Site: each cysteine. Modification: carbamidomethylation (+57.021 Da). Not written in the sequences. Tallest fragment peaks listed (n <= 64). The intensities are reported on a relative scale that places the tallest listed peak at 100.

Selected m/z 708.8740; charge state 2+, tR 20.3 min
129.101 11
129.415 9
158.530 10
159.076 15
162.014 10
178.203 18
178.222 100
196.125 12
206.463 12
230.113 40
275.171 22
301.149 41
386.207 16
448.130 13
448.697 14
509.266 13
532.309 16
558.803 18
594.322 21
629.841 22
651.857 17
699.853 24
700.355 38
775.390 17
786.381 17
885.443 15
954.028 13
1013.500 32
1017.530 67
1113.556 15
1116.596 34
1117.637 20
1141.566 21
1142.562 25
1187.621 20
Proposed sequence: SAAAVK(gg)NEKEQK
Probability correct: 99%
Modified residues: a diglycine remnant of ubiquitin on K6 | Calculated monoisotopic mass: 1415.7369 Da | Mass error: -2.4 ppm | Bonds covered: 7 of 11 | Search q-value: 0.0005
Fragment ions:
129.101 11 y1-H2O
129.415 9 ?
158.530 10 ?
159.076 15 b2
162.014 10 ?
178.203 18 ?
178.222 100 ?
196.125 12 ?
206.463 12 ?
230.113 40 b3
275.171 22 y2
301.149 41 b4
386.207 16 y3-H2O
448.130 13 ?
448.697 14 ?
509.266 13 y7 2+
532.309 16 y4
558.803 18 y8 2+
594.322 21 y9 2+
629.841 22 y10 2+
651.857 17 ?
699.853 24 ?
700.355 38 precursor-NH3 2+
775.390 17 y6
786.381 17 ?
885.443 15 b8
954.028 13 ?
1013.500 32 ?
1017.530 67 y7
1113.556 15 ?
1116.596 34 y8
1117.637 20 ?
1141.566 21 ?
1142.562 25 b10
1187.621 20 y9

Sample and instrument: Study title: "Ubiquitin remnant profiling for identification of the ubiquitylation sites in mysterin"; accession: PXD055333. This sample is of Homo sapiens origin. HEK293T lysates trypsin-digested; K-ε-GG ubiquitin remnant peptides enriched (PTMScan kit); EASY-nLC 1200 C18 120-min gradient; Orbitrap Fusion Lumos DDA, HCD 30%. Conditions of this sample: strain: HEK293T; material: cells; genotype: mysterin RZ finger mutant (H4509A) overexpression; extract: K-ε-GG ubiquitin remnant peptide enrichment. The digesting enzyme was trypsin. Instrument: Orbitrap Fusion Lumos, HCD.